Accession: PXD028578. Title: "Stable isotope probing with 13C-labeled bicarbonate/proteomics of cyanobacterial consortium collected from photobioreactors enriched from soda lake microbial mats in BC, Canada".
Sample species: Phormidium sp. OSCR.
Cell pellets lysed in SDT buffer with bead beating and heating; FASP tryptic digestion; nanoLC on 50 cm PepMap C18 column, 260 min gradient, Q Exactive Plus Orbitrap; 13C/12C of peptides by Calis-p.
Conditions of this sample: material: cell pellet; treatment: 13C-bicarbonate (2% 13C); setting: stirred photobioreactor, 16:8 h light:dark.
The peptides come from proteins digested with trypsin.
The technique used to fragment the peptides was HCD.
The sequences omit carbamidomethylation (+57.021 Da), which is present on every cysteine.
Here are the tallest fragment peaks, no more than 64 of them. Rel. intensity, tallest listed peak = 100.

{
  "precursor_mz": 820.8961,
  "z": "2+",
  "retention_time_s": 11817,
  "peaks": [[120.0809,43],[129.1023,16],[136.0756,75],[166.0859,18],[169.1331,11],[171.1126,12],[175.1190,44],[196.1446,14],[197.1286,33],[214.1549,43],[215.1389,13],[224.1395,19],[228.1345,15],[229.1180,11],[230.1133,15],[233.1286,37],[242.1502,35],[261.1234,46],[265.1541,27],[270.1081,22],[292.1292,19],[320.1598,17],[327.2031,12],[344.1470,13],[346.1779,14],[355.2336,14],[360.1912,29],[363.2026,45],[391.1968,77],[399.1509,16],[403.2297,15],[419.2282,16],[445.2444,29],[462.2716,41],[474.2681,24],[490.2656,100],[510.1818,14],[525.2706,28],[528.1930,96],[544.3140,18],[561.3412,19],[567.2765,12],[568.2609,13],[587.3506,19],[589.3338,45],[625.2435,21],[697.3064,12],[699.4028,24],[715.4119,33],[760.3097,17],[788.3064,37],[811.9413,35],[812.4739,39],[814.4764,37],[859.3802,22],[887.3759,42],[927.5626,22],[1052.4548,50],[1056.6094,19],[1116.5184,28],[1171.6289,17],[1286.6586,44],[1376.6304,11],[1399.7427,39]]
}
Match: VAGYVVPGDEEPYVF
Confidence: secure, 99%
Molecular formula: C78H109N15O24
Monoisotopic mass: 1639.7770 Da
Error: +0.4 ppm
Bonds covered: 8 of 14
Labelled peaks: imm F 120.0809; imm Y 136.0756; y1 166.0859; b2 171.1126; b3 228.1345; y2 265.1541; int PGD 270.1081; int AGY 292.1292; int GYV 320.1598; int PYV 360.1912; a4 363.2026; b4 391.1968; int PGDE 399.1509; int GYVV 419.2282; a5 462.2716; b5 490.2656; y4 525.2706; int PGDEE 528.1930; a6 561.3412; b6 589.3338; int PGDEEP 625.2435; y9 1052.4548; b11 1116.5184; b13 1376.6304